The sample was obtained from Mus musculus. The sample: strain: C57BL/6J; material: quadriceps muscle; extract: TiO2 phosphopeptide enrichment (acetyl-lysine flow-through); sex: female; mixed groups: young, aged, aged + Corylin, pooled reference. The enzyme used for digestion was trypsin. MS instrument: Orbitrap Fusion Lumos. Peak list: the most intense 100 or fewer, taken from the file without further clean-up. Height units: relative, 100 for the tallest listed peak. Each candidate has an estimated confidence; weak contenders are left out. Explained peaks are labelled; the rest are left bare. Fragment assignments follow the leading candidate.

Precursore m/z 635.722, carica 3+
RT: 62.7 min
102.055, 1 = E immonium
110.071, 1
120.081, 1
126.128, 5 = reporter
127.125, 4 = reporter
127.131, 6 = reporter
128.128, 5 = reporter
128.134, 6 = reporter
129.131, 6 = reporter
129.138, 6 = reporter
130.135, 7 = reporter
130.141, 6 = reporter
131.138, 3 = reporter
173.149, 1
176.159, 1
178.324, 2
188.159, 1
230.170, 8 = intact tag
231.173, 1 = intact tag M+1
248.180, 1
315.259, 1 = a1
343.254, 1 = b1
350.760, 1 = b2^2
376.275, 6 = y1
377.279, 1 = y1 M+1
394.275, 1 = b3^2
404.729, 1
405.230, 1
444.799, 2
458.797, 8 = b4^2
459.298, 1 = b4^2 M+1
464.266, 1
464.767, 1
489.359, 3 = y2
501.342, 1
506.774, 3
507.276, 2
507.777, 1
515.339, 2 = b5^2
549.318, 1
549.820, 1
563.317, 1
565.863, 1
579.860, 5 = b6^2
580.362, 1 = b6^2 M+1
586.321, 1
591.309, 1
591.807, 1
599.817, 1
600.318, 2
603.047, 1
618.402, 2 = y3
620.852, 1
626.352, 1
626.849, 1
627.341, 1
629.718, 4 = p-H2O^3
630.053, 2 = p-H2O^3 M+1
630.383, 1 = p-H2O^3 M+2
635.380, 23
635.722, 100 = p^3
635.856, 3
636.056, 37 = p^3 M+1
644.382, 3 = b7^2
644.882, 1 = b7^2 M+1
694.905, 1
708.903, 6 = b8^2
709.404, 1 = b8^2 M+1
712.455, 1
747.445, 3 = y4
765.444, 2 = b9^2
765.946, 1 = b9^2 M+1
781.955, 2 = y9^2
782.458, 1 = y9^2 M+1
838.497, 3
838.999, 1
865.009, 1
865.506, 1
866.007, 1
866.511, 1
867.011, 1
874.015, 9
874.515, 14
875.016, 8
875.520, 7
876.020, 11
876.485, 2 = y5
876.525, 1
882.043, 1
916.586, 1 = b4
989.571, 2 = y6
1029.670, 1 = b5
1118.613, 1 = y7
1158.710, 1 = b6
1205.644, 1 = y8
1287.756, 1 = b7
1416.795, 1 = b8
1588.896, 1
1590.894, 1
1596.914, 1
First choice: (+229.16)-LK(+229.16)SEIEEELK(+229.16), probability 0.99
Mods: a TMT 6/10/11-plex tag on the N-terminus, a TMT 6/10/11-plex tag on K2 and a TMT 6/10/11-plex tag on K10; Elemental formula: C77[13C]12H152N15[15N]3O26; Calculated monoisotopic mass: 1904.1439 Da; Explained intensity: 69%; Cleavages seen: 9 of 9; Protein: Bcl-2-like protein 13 (Bcl2l13, P59017); Taxon: Mus musculus; Measured neutral mass: 1904.144 Da; Residues whose order the peaks leave open: none